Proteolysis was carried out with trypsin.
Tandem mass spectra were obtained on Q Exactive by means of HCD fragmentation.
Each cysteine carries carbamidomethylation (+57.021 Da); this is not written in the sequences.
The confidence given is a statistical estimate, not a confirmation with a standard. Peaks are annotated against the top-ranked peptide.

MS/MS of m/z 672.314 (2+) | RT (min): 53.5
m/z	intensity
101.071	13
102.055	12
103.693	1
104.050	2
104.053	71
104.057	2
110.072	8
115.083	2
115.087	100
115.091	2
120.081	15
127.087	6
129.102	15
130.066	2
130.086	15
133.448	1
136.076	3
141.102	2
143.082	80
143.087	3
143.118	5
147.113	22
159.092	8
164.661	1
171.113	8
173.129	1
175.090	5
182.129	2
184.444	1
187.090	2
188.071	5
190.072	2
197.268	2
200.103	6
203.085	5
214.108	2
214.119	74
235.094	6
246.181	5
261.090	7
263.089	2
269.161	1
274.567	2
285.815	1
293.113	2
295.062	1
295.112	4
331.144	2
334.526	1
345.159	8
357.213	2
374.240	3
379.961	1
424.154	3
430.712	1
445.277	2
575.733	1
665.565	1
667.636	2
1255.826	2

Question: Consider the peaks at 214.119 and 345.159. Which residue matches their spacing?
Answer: Between the peaks lies a gap of 131.040, matching methionine (M), for which the residue mass is 131.040.

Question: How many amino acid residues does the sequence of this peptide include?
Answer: 11 residues in total.

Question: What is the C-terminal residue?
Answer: Lysine (K).

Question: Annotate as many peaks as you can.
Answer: y1 +K (147.113), y2 +V (246.181), y3 +Q (374.240), y4 +A (445.277), b1 +(+43.01)-V (143.082), b2 +A (214.119), b3 +M (345.159), y1-H2O (129.102), y1-NH3 (130.086), y3-NH3 (357.213), a1 (115.087), internal AM-CO (175.090), internal AQ (200.103), internal AM (203.085), internal MM-CO (235.094), internal ME (261.090), internal MM (263.089), internal EY (293.113), internal YM (295.112), internal MAQ (331.144), internal MEY (424.154), imm(Q) (101.071), imm(E) (102.055), imm(M) (104.053), imm(Y) (136.076)

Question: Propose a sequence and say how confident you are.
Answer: (+43.01)-VAMMEYMAQVK
Confidence: good

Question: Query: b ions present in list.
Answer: b1, b2 and b3.